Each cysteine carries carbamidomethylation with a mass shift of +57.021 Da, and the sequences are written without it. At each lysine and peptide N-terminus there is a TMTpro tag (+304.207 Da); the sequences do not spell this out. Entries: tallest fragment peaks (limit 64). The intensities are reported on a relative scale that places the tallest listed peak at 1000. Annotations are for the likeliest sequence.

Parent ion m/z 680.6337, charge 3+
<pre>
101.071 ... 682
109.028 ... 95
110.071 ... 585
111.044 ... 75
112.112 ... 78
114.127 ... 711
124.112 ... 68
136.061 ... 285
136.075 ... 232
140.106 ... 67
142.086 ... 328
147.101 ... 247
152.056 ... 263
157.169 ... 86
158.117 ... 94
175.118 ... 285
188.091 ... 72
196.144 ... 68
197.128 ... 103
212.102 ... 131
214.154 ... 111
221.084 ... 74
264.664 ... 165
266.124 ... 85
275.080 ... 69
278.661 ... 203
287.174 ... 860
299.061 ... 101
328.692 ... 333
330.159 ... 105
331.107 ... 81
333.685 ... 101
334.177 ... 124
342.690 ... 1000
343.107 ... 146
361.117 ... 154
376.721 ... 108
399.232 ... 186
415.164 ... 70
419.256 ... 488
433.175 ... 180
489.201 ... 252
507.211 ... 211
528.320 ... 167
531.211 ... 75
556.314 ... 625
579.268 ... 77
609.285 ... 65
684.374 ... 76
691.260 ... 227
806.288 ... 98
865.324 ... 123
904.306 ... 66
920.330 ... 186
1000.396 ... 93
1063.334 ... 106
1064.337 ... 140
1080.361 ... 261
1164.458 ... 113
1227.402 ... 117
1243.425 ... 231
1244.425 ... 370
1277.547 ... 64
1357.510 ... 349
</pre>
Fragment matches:
mz,ion
175.118,y1 +R
691.260,y4 +CY[Phospho]L
806.288,y5 +D
920.330,y6 +N
1080.361,y7 +C
1243.425,y8 +Y
419.256,b1 +N
556.314,b2 +H
278.661,b2++
684.374,b3 +Q
342.690,b3++
399.232,b4++ +L
1063.334,y7-NH3
333.685,b3-H2O++
334.177,b3-NH3++
609.285,b7-NH3++
528.320,a2
101.071,immonium Q
110.071,immonium H
136.075,immonium Y
1064.337,y7-NH3 13C
Possible sequences:
1. NHQLYCNDCY[Phospho]LR (99%)
Mass error: +3.8 ppm
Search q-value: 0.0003
Species: Homo sapiens
Measured neutral mass: 2038.879 Da
Order not shown by the fragments: C9-L11

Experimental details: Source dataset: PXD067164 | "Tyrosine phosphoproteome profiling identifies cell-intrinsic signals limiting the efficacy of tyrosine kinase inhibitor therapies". Material from Homo sapiens was analysed. The sample: material: cultured cancer cells; medium: RPMI-1640 with 10% FBS; extract: phosphotyrosine peptide immunoprecipitation then Fe-NTA enrichment. Protease for the digest: trypsin. The mass spectrometer used was Orbitrap Exploris 480, with HCD as the fragmentation method.